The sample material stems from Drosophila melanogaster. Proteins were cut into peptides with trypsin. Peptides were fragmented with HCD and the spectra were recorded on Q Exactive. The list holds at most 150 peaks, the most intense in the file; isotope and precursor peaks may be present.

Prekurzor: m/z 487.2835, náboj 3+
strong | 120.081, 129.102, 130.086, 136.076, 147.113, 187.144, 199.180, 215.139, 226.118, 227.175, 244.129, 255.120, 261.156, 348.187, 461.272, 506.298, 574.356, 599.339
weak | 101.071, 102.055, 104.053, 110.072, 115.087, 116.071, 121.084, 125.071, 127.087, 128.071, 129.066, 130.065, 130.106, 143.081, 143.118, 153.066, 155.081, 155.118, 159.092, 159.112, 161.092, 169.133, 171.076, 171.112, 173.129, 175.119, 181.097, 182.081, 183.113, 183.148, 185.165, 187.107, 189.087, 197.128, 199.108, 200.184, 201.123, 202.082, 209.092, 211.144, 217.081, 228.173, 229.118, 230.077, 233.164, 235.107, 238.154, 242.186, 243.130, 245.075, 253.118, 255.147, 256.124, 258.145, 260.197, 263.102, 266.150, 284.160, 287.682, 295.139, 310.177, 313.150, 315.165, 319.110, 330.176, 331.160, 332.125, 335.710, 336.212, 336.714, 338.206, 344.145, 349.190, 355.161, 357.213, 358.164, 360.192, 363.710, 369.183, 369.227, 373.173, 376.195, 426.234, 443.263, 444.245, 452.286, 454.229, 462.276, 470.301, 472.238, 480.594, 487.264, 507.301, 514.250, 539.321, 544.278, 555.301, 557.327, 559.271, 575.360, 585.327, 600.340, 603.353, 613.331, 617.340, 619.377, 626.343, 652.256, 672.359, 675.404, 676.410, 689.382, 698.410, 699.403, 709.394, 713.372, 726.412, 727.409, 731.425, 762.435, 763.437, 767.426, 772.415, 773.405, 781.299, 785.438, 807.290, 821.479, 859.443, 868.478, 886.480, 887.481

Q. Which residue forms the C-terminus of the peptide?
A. It is lysine (K).

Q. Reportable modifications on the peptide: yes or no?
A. No, none.

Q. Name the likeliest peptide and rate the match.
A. LLKDEVSTLLSNK - 0.99

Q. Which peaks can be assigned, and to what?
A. {"147.113": "y1", "261.156": "y2", "348.187": "y3", "461.272": "y4", "574.356": "y5", "287.682": "y5++", "675.404": "y6", "338.206": "y6++", "762.435": "y7", "617.340": "y11++", "227.175": "b2", "470.301": "b4", "599.339": "b5", "698.410": "b6", "785.438": "b7", "886.480": "b8", "129.102": "y1-H2O", "130.086": "y1-NH3", "244.129": "y2-NH3", "330.176": "y3-H2O", "331.160": "y3-NH3", "443.263": "y4-H2O", "444.245": "y4-NH3", "557.327": "y5-NH3", "169.133": "b3-H2O++", "452.286": "b4-H2O", "767.426": "b7-H2O", "868.478": "b8-H2O", "199.180": "a2", "315.165": "int(LSN)", "344.145": "int(DEV)", "355.161": "int(KDE-H2O)", "357.213": "int(LKD)", "373.173": "int(KDE)", "472.238": "int(KDEV)", "102.055": "E immonium", "130.106": "y1-H2O M+1", "200.184": "a2 M+1", "349.190": "y3 M+1", "462.276": "y4 M+1", "575.360": "y5 M+1", "600.340": "b5 M+1", "676.410": "y6 M+1", "763.437": "y7 M+1", "887.481": "b8 M+1"}

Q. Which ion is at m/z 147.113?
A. The ion at m/z 147.113 is y1, corresponding to the last residue (K), charge 1+.

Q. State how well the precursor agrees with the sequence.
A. The computed m/z is 487.2837; the error is therefore -0.5 ppm.

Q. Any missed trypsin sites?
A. 1, located after K3.

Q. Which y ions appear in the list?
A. y1, y2, y3, y4, y5, y6, y7 and y11.